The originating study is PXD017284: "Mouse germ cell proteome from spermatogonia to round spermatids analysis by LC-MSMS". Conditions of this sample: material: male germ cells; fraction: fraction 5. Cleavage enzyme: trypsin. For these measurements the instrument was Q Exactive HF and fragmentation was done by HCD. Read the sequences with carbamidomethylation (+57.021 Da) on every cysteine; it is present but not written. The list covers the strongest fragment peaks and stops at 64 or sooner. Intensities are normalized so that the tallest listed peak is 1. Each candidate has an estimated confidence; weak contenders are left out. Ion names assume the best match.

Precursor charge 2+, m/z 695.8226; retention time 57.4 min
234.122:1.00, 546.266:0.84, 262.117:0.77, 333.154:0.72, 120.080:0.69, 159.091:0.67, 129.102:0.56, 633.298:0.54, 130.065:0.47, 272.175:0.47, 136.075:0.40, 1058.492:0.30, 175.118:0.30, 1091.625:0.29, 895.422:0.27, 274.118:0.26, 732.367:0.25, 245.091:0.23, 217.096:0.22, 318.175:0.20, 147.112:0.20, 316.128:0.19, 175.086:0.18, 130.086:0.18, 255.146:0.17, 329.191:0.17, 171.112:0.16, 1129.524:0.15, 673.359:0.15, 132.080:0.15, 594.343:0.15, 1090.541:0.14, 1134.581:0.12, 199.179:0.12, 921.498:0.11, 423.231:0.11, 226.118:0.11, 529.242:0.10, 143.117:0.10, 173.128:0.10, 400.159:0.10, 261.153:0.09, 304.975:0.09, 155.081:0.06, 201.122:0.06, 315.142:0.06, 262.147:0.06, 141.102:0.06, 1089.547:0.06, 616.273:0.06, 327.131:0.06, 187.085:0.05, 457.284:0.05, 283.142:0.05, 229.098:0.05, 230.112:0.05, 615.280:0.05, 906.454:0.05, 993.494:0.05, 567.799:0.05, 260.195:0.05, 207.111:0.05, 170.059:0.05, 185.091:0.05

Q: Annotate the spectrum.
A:
120.08 → imm F
129.10 → y1-H2O
130.09 → y1-NH3
136.08 → imm Y
147.11 → y1
185.09 → int. SP
229.10 → int. PM
234.12 → a2
245.09 → b2-NH3
261.15 → y2
262.12 → b2
315.14 → b3-H2O
316.13 → b3-NH3
318.18 → y3
327.13 → int. YY
333.15 → b3
400.16 → int. PMGN
529.24 → y5-NH3
546.27 → y5
616.27 → y6-NH3
633.30 → y6
732.37 → y7
895.42 → y8
1058.49 → y9
1129.52 → y10

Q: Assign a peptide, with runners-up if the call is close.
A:
1. NFAYYVSPMGNK (0.99)

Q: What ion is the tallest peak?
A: The ion at m/z 234.122 is a2, corresponding to the first 2 residues (NF), charge 1+, minus CO.

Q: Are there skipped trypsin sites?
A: Zero missed sites.

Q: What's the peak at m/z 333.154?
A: m/z 333.154 is assigned as b3, that is, the first 3 residues (NFA), charge 1+.